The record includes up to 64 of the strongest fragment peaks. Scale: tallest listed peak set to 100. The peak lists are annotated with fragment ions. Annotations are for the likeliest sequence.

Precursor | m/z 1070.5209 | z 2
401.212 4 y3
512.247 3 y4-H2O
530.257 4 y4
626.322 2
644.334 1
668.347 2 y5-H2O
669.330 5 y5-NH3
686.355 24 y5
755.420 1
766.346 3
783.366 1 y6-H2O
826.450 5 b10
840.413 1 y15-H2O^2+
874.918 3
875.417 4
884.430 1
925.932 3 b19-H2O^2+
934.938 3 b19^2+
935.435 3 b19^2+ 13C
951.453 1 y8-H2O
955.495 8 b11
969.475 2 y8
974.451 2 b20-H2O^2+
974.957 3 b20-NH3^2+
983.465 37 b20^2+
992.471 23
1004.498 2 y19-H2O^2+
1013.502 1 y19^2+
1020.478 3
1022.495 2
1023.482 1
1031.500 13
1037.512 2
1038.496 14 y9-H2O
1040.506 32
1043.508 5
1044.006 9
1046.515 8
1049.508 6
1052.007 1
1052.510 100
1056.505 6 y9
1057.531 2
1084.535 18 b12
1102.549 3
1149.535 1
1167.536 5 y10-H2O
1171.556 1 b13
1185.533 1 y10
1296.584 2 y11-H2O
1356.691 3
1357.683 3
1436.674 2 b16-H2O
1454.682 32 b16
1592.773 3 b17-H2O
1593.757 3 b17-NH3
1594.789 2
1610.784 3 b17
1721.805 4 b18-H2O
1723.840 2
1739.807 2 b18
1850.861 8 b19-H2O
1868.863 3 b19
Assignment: GGAGLSGGLREESPADREEPR
Estimated probability: 99%
Theoretical neutral mass: 2139.0305 Da; Matched intensity: 48%; Measured neutral mass: 2139.027 Da

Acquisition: Sample conditions: organism: acid mine drainage microbial community; material: biofilm; time: time point 0; setting: laboratory bioreactor, 40 °C, aerobic. Digested with trypsin. Measured on LTQ Orbitrap Velos (CID).